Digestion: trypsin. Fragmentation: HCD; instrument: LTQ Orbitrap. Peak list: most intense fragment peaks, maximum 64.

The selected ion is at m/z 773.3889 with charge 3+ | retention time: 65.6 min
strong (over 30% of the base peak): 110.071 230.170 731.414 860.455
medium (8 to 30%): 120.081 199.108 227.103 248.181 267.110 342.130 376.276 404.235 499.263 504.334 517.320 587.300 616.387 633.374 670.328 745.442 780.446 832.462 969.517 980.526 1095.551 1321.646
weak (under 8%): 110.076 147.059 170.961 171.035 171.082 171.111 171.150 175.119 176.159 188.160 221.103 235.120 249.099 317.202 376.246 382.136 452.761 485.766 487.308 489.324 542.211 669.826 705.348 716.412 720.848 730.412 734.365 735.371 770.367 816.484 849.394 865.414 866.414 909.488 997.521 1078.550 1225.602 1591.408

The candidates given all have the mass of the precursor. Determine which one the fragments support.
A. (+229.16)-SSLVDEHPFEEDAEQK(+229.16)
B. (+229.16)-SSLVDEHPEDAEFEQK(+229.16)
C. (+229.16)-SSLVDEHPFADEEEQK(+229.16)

Which one? B, (+229.16)-SSLVDEHPEDAEFEQK(+229.16). Match counts for b and y ions: 12 for A, 18 for B and 12 for C.

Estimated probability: 99%
Matched peaks: 110.071 = imm(H), 731.414 = b5, 860.455 = b6, 230.170 = tag ion, 780.446 = y4, 517.320 = b3, 376.276 = y1, 342.130 = PED internal, 504.334 = y2, 633.374 = y3, 120.081 = imm(F), 616.387 = b4, 832.462 = a6, 1321.646 = y9, 227.103 = PE internal, 199.108 = PE-CO internal, 499.263 = b7^2, 1095.551 = y7, 404.235 = b2, 980.526 = y6, 670.328 = b10^2+i, 267.110 = EH internal, 969.517 = a7, 489.324 = a3, 997.521 = b7, 317.202 = b1, 542.211 = PEDAE internal, 669.826 = b10^2, 909.488 = y5, 487.308 = y2-NH3, 235.120 = HP internal, 720.848 = y10-H2O^2, 705.348 = b11^2, 382.136 = DEH internal, 249.099 = EH-H2O internal